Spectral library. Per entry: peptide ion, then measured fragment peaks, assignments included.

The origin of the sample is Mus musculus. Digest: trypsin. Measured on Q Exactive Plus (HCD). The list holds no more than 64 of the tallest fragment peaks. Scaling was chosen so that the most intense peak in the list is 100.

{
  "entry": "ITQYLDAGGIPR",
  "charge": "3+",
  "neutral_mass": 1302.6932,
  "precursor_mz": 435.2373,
  "mzs": [98.984, 100.112, 101.071, 102.055, 110.071, 112.087, 115.087, 120.081, 129.066, 129.102, 130.086, 136.076, 143.118, 147.113, 157.134, 158.092, 159.077, 171.113, 175.119, 183.149, 185.092, 185.128, 187.144, 197.128, 199.180, 201.123, 211.143, 212.139, 215.138, 218.151, 226.119, 229.117, 230.113, 249.159, 255.145, 272.171, 277.154, 282.181, 325.187, 343.198, 385.255, 392.181, 393.178, 393.244, 393.745, 418.245, 428.287, 441.271, 441.770, 442.275, 454.267, 458.308, 478.264, 499.298, 506.260, 515.305, 515.807, 541.370, 570.335, 587.355, 685.363, 686.418, 734.371, 743.446],
  "intensities": [6, 8, 24, 9, 5, 6, 7, 64, 8, 16, 7, 18, 52, 11, 7, 7, 12, 19, 47, 8, 6, 8, 9, 10, 6, 9, 5, 5, 7, 14, 9, 12, 19, 5, 39, 82, 5, 6, 29, 17, 10, 5, 9, 5, 5, 6, 35, 6, 26, 72, 5, 6, 7, 100, 20, 12, 27, 11, 37, 8, 25, 6, 6, 8],
  "label": ["", "", "immonium Q", "", "", "immonium R-NH3", "", "", "int. AG", "", "", "immonium Y", "int. GI-CO", "", "", "y1-NH3", "", "int. GI", "y1", "int. IP-CO", "", "", "a2", "b2-H2O", "", "int. LD-CO", "int. IP", "", "b2", "", "", "int. LD", "int. TQ", "", "y2-NH3", "y2", "y6-NH3++", "", "b3-H2O", "b3", "y3", "int. YLD", "int. TQY", "", "", "", "", "", "", "y4", "", "", "a4", "y5", "b4", "", "", "", "y6", "", "y7", "", "b6", ""]
}
Certainty: 0.99

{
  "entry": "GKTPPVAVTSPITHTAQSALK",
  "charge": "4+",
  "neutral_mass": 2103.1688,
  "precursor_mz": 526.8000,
  "mzs": [147.113, 155.117, 157.097, 159.112, 161.092, 169.133, 171.076, 171.112, 173.128, 175.119, 178.618, 183.112, 183.149, 185.165, 186.123, 187.144, 197.128, 199.107, 201.123, 211.143, 213.087, 213.160, 215.139, 243.007, 260.196, 270.144, 276.132, 288.203, 294.180, 312.190, 366.216, 384.224, 410.212, 436.227, 463.267, 481.275, 562.337, 567.283, 580.343, 583.826, 617.360, 625.327, 627.348, 633.369, 651.383, 665.342, 677.869, 696.338, 698.278, 703.353, 711.345, 712.359, 718.414, 826.514, 837.449, 840.395, 850.436, 851.440, 855.466, 939.460, 940.482, 941.498, 956.515, 1166.665],
  "intensities": [85, 10, 10, 12, 18, 21, 11, 36, 100, 39, 11, 20, 54, 85, 21, 20, 21, 33, 65, 25, 10, 26, 20, 11, 26, 10, 19, 10, 34, 11, 10, 27, 10, 18, 10, 11, 21, 11, 28, 48, 28, 20, 19, 22, 74, 27, 10, 19, 11, 10, 21, 37, 43, 25, 11, 67, 11, 72, 48, 10, 36, 19, 58, 25],
  "label": ["y1", "", "", "", "", "", "", "", "", "", "", "", "", "", "b2", "", "", "", "y4-NH3++", "", "", "", "", "", "y2", "b3-NH3", "", "", "int. PPV", "int. PIT", "b4-H2O", "b4", "", "", "b5-H2O", "b5", "b6-H2O", "", "b6", "y11++", "y6", "", "y12++", "b7-H2O", "b7", "", "y13++", "", "", "", "", "", "y7", "", "y8-H2O", "", "", "", "y8", "", "", "", "y9", ""]
}
Certainty: 0.99

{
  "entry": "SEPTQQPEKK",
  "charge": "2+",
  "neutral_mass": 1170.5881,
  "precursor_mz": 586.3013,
  "mzs": [84.045, 84.082, 97.443, 129.103, 147.113, 171.077, 171.114, 175.120, 178.065, 180.061, 189.088, 199.108, 217.082, 230.151, 232.056, 275.209, 289.893, 324.071, 331.107, 391.194, 424.115, 455.228, 470.001, 478.264, 501.305, 577.250, 617.290, 618.294, 659.706, 746.387, 757.427, 846.437, 847.437, 848.442, 850.441, 858.461, 868.456, 955.523, 1010.201, 1198.490],
  "intensities": [7, 12, 37, 83, 15, 12, 9, 46, 28, 11, 78, 9, 52, 10, 8, 16, 7, 9, 9, 12, 11, 12, 7, 46, 37, 7, 65, 100, 8, 8, 12, 14, 16, 49, 11, 16, 10, 80, 7, 8],
  "label": ["immonium E-H2O", "immonium K-NH3", "", "y1-H2O", "y1", "", "", "", "", "", "a2", "", "b2", "", "", "y2", "", "", "", "", "", "int. PTQQ", "", "y8++", "y4", "", "", "", "", "", "y6", "", "", "", "", "y7", "", "y8", "", ""]
}
Certainty: 0.99

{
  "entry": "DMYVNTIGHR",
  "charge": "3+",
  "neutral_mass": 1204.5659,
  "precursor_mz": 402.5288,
  "mzs": [84.045, 84.081, 86.097, 87.045, 87.056, 89.060, 101.071, 102.055, 103.039, 104.053, 109.101, 110.071, 120.081, 129.102, 130.086, 131.070, 133.086, 136.076, 143.118, 147.065, 147.112, 153.066, 171.076, 172.115, 173.129, 175.119, 177.112, 185.165, 197.129, 201.124, 217.137, 219.080, 225.124, 229.118, 230.113, 235.144, 245.131, 246.124, 247.075, 247.106, 251.102, 260.197, 263.139, 274.118, 288.202, 312.138, 342.148, 369.198, 385.210, 432.254, 444.281, 482.284, 527.331, 559.306, 560.313, 576.295, 583.330, 590.307, 612.368, 672.395, 680.349, 697.372, 796.439, 816.407],
  "intensities": [9, 26, 100, 4, 4, 13, 6, 6, 21, 32, 5, 15, 19, 68, 9, 6, 18, 44, 5, 5, 14, 9, 31, 10, 6, 37, 7, 7, 7, 7, 31, 22, 6, 4, 6, 23, 5, 14, 4, 5, 4, 5, 4, 23, 15, 4, 23, 21, 10, 4, 34, 9, 6, 8, 10, 5, 9, 6, 10, 11, 4, 20, 4, 17],
  "label": ["", "", "immonium L/I", "", "immonium N", "", "", "", "", "immonium M", "", "immonium H", "", "", "", "", "", "immonium Y", "", "", "", "", "", "", "", "y1", "", "", "", "", "", "a2", "", "", "", "", "", "", "b2", "", "", "", "", "", "", "", "", "y3", "", "", "", "y4", "", "", "", "", "y5", "", "", "", "y6-NH3", "y6", "y7", ""]
}
Certainty: 0.99

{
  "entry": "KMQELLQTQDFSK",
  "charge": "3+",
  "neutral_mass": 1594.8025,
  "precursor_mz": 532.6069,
  "mzs": [110.072, 120.081, 128.107, 129.066, 129.102, 130.087, 136.076, 147.113, 155.081, 169.061, 171.113, 173.129, 175.119, 185.129, 186.088, 187.144, 199.180, 201.124, 207.113, 212.102, 215.139, 217.134, 219.115, 226.119, 227.176, 233.128, 234.145, 240.135, 242.150, 243.009, 245.129, 249.160, 258.110, 258.143, 275.172, 277.154, 381.214, 386.204, 390.209, 403.232, 468.293, 473.732, 490.263, 496.242, 516.311, 517.244, 573.257, 589.332, 607.272, 624.300, 630.323, 652.283, 653.292, 690.287, 716.430, 725.344, 743.412, 787.465, 818.372, 836.381, 837.356, 853.411, 950.528, 965.518],
  "intensities": [24, 56, 5, 5, 60, 19, 100, 32, 11, 11, 6, 5, 42, 6, 18, 20, 27, 10, 6, 10, 18, 13, 5, 7, 20, 6, 14, 6, 10, 5, 6, 78, 5, 6, 10, 27, 11, 6, 5, 12, 14, 6, 5, 14, 18, 29, 14, 6, 11, 13, 33, 9, 10, 26, 32, 29, 12, 54, 13, 24, 23, 5, 6, 12],
  "label": ["", "immonium F", "", "", "y1-H2O", "y1-NH3", "", "y1", "", "", "", "", "", "", "b3-NH3++", "", "", "", "", "", "", "", "", "", "", "", "y2", "", "", "", "", "", "", "", "", "", "y3", "", "", "", "", "", "", "y4", "", "b4", "", "", "y5-NH3", "y5", "b5", "", "", "", "", "y6", "b6", "", "", "y7-NH3", "", "y7", "", ""]
}
Certainty: 0.99